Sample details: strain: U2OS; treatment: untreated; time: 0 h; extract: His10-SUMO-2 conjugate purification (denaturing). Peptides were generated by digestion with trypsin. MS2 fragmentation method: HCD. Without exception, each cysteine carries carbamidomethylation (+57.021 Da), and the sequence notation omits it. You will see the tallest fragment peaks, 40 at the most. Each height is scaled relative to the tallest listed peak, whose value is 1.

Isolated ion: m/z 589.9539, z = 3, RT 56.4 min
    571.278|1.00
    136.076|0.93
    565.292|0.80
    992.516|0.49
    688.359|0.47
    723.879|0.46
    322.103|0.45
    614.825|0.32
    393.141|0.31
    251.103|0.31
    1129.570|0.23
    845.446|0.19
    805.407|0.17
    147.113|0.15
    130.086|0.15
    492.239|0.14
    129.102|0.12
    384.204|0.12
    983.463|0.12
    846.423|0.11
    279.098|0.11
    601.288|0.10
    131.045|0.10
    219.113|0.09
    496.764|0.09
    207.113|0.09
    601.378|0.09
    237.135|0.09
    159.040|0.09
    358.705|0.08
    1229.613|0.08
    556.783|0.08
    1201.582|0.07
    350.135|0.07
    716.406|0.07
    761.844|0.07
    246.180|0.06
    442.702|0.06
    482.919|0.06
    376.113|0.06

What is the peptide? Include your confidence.
- [Carbamyl]-DYAFVHFEDRGAAVK, 99%

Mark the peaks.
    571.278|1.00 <?>
    136.076|0.93 <imm Y>
    565.292|0.80 <y10^2>
    992.516|0.49 <y9>
    688.359|0.47 <y12^2>
    723.879|0.46 <y13^2>
    322.103|0.45 <b2>
    614.825|0.32 <y11^2>
    393.141|0.31 <b3>
    251.103|0.31 <?>
    1129.570|0.23 <y10>
    845.446|0.19 <y8>
    805.407|0.17 <y14^2>
    147.113|0.15 <y1>
    130.086|0.15 <y1-NH3>
    492.239|0.14 <?>
    129.102|0.12 <y1-H2O>
    384.204|0.12 <internal FVH>
    983.463|0.12 <?>
    846.423|0.11 <?>
    279.098|0.11 <?>
    601.288|0.10 <?>
    131.045|0.10 <a1>
    219.113|0.09 <internal AF>
    496.764|0.09 <y9^2>
    207.113|0.09 <?>
    601.378|0.09 <y6>
    237.135|0.09 <internal VH>
    159.040|0.09 <b1>
    358.705|0.08 <y7^2>
    1229.613|0.08 <?>
    556.783|0.08 <y10-NH3^2>
    1201.582|0.07 <?>
    350.135|0.07 <?>
    716.406|0.07 <y7>
    761.844|0.07 <b13^2>
    246.180|0.06 <y2>
    442.702|0.06 <?>
    482.919|0.06 <y13^3>
    376.113|0.06 <?>